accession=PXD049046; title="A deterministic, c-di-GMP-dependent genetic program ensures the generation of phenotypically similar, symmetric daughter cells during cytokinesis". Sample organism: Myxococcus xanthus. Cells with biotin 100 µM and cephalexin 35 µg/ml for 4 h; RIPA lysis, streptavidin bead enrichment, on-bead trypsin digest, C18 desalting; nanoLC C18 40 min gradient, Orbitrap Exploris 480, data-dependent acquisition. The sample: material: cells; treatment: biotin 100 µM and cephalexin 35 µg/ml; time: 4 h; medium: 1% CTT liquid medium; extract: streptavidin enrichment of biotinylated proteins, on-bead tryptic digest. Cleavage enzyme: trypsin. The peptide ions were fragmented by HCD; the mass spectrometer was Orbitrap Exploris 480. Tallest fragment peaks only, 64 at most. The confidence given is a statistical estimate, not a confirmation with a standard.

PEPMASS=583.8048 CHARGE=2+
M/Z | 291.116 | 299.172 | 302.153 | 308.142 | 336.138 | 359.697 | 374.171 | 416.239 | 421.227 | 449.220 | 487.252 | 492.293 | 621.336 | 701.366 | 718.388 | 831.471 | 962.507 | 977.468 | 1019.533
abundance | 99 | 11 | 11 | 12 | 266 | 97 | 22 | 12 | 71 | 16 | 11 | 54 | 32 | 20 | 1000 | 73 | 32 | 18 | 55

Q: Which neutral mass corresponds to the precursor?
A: 1165.595 Da [(m/z − 1.00728) × 2].

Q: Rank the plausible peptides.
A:
* FGMIPEFIGR (prob. 0.99)

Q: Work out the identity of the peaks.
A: 718.39 y6 | 336.14 b3 | 359.70 y6 2+ | 831.47 y7 | 421.23 a4 | 1019.53 y9 | 492.29 y4 | 621.34 y5 | 962.51 y8 | 374.17 int(PEF) | 701.37 y6-NH3 | 449.22 b4 | 416.24 y7 2+ | 308.14 a3 | 487.25 int(IPEF) | 302.15 int(GMI)

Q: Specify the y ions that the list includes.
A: y4, y5, y6, y7, y8 and y9.

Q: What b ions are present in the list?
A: b3 and b4.

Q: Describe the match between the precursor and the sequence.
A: The calculated m/z equals 583.8050; accordingly, the error equals -0.3 ppm.